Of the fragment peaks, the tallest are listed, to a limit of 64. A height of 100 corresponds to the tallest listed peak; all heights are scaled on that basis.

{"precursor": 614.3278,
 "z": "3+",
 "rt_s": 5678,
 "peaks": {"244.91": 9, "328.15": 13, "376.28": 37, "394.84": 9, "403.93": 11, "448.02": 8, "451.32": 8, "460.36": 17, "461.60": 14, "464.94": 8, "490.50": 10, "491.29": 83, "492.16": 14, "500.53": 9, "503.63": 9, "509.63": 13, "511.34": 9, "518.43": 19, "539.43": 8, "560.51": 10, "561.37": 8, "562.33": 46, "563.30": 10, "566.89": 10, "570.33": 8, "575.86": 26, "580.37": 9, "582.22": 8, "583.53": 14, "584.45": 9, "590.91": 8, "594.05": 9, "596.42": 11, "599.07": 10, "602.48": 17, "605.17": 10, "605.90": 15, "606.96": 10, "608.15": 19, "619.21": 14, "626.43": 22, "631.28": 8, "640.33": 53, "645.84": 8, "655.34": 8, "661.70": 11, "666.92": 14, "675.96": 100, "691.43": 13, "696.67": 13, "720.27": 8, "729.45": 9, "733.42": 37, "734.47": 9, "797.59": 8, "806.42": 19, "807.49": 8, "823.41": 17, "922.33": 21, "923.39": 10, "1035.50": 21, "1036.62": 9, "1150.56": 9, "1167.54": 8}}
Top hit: VDHVQMIVLDEADK[TMT6plex] (99%)
Modified residues: a TMT 6/10/11-plex tag on K14 | Formula: C77[13C]4H134N19[15N]O26S | Precursor mass error: +0.7 ppm | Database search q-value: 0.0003 | From protein: Probable ATP-dependent RNA helicase DDX6 (DDX6, P26196) | Position in protein: 237-250 | Measured neutral mass: 1839.962 Da | Order taken from the database: V1-V4, Q5-I7
Assigned peaks:
y1	376.28
b4	451.32
y6²⁺	460.36
y2	491.29
y2 iso1	492.16
b9²⁺	518.43
y3	562.33
y3 iso1	563.30
b10²⁺	575.86
b11²⁺	640.33
b12-H2O²⁺	666.92
b12²⁺	675.96
y4	691.43
b13²⁺	733.42
y5	806.42
y5 iso1	807.49
b7	823.41
b9	1035.50
b9 iso1	1036.62
b10	1150.56

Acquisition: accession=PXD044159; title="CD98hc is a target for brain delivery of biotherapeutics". Sample from Homo sapiens. Protein digestion was performed with trypsin. The fragmentation method was CID, and the measurements were made on Orbitrap Fusion. Fragments were measured at unit resolution, so match them within 0.5 m/z.